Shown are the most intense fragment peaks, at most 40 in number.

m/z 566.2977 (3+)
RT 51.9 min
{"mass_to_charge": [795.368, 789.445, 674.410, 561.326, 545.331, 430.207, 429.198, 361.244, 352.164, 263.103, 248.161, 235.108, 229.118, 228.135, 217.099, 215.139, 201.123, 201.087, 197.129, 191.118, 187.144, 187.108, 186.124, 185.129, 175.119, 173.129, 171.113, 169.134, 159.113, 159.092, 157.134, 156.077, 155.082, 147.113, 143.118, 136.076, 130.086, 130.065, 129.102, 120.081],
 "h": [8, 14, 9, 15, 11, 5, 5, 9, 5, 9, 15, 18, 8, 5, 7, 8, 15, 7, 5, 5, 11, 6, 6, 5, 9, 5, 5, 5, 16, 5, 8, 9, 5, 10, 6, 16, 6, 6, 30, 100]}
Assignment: FDGKFEALDLAELTK
Confidence in the match: almost certain, 99%
Close rivals: none
Elemental formula: C78H121N17O25 | Calculated monoisotopic mass: 1695.8720 Da | Mass error: -0.4 ppm | Intensity explained: 69% | Bond coverage: 7 of 14 | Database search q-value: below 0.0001 | Organism: Mus musculus | Cleavage: one end was not made by the enzyme | Residues whose order the peaks leave open: F1-D2, G3-A7, L8-D9, A11-E12
Assigned peaks: imm. F at 120.081; y1-H2O at 129.102; y1-NH3 at 130.086; y1 at 147.113; int. AL-CO at 157.134; int. AL at 185.129; int. GK at 186.124; int. LT-CO at 187.144; int. LT-H2O at 197.129; int. EA at 201.087; int. LD-CO at 201.123; int. LT at 215.139; int. LD at 229.118; a2 at 235.108; y2 at 248.161; b2 at 263.103; y3 at 361.244; int. EALD at 429.198; b4-H2O at 430.207; y5 at 561.326; y6 at 674.410; b7 at 795.368

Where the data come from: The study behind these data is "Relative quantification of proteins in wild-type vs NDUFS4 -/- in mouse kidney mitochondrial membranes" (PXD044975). Sample species: Mus musculus. Recorded for this sample: material: kidney mitochondrial membranes; genotype: wild type; health: healthy; time: age 4-5 weeks. Proteins were subjected to digestion with trypsin. Setup: Q Exactive HF, HCD.